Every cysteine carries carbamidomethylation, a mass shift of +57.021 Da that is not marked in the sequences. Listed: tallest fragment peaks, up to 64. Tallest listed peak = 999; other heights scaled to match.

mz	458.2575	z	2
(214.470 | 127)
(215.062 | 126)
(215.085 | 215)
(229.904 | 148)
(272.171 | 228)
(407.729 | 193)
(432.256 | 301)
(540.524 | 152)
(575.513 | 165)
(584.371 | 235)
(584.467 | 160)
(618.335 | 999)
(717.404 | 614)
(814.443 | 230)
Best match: TPVWK[Lactyl]GR
How sure: 85%
Mods: lactylation on K5; Calculated mass: 914.4974 Da; Intensity explained: 54%; Bonds covered: 4 of 6; Protein's organism: Homo sapiens; Observed mass: 914.500 Da
Interpreted peaks:
618.335: y4
717.404: y5
432.256: y3
407.729: y6 2+

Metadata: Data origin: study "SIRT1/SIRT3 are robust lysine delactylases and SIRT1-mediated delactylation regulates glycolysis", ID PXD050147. Organism: Homo sapiens. Recorded for this sample: strain: HepG2; material: cells; health: hepatoblastoma; genotype: wild type; extract: lysine lactylation peptide enrichment (pan anti-Kla). Enzyme: trypsin. Precursors were fragmented using HCD; instrument: Q Exactive HF.